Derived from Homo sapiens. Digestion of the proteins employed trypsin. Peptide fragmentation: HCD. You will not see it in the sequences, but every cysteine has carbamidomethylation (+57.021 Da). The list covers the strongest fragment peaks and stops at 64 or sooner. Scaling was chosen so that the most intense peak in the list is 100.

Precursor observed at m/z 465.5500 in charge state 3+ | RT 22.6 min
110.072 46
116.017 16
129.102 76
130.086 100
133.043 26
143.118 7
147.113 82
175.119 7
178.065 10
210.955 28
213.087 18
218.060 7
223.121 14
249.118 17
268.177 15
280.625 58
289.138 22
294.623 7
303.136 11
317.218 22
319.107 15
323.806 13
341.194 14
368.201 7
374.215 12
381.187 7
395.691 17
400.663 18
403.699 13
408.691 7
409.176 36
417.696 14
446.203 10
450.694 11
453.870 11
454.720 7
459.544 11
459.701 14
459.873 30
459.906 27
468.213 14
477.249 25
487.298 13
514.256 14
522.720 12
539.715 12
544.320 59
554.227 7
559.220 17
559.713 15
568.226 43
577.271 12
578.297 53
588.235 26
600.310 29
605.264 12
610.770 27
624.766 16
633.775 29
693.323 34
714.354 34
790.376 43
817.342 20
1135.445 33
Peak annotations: 129.102 y1-H2O; 130.086 y1-NH3; 133.043 C(cam) immonium; 147.113 y1; 213.087 internal PD; 218.060 internal CG; 223.121 b3++; 268.177 b2-NH3; 294.623 b4-NH3++; 303.136 b4++; 317.218 y3; 319.107 internal TCG; 395.691 y7++; 400.663 b6-NH3++; 409.176 b6++; 450.694 b7-H2O++; 459.544 precursor-H2O+++; 459.701 b7++; 459.873 precursor-NH3+++; 477.249 y4; 539.715 b8++; 559.220 b9-H2O++; 559.713 b9-NH3++; 568.226 b9++; 577.271 a4; 578.297 y5; 588.235 b4-NH3; 605.264 b4; 624.766 b10++; 633.775 y10++; 693.323 y6; 790.376 y7; 817.342 b6; 1135.445 b9
Leading candidate: KRCCPDTCGIK (99%)
Calculated monoisotopic mass: 1393.6265 Da
Bonds covered: 9 of 10
Species: Homo sapiens
Measured neutral mass: 1393.628 Da